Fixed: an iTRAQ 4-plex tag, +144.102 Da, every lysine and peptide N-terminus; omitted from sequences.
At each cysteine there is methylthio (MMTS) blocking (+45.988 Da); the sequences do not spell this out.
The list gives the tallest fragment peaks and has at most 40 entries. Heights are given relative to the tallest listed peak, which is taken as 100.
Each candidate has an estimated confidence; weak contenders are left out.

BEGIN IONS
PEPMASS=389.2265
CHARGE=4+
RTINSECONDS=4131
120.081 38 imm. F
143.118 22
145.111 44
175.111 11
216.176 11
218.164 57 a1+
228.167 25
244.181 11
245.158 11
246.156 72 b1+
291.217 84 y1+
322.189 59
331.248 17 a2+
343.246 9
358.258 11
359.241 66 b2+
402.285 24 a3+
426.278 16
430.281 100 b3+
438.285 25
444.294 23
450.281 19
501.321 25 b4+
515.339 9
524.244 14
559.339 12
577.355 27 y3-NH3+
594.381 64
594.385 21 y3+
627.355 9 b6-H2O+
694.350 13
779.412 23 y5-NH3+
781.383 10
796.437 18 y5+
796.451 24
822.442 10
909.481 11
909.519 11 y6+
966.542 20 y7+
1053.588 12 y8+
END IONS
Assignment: TLAASGISDFRK (prob. 98%)
Formula: C63[13C]6H116N18[15N]2O20
Calculated monoisotopic mass: 1552.8817 Da
Error: -3.1 ppm
Matched intensity: 57%
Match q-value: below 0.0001
Protein: Enoyl-[acyl-carrier-protein] reductase [NADH] (DN052_06130, A0A2W1KJR0)
Protein positions: 195-206
Measured neutral mass: 1552.877 Da
Stretches of unproven order: S8-D9, F10-R11

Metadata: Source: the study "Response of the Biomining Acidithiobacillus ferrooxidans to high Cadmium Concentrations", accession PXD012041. Organism: Acidithiobacillus ferrooxidans ATCC 53993. The study asks how the biomining acidophile Acidithiobacillus ferrooxidans ATCC 53993 copes with high cadmium concentrations. Cells grown without cadmium, cells adapted to 100 mM CdSO4 and cells given a 60 min shock in 75 mM CdSO4 were compared by iTRAQ 4-plex quantitative proteomics. The three labelled samples were pooled into one mix, which was injected three times as technical replicates. Sample details: strain: ATCC 53993; material: cells; itraq mix: control (114), adapted to 100 mM CdSO4 (115), 60 min shock in 75 mM CdSO4 (116). Protease: trypsin. The spectra were recorded on TripleTOF 5600.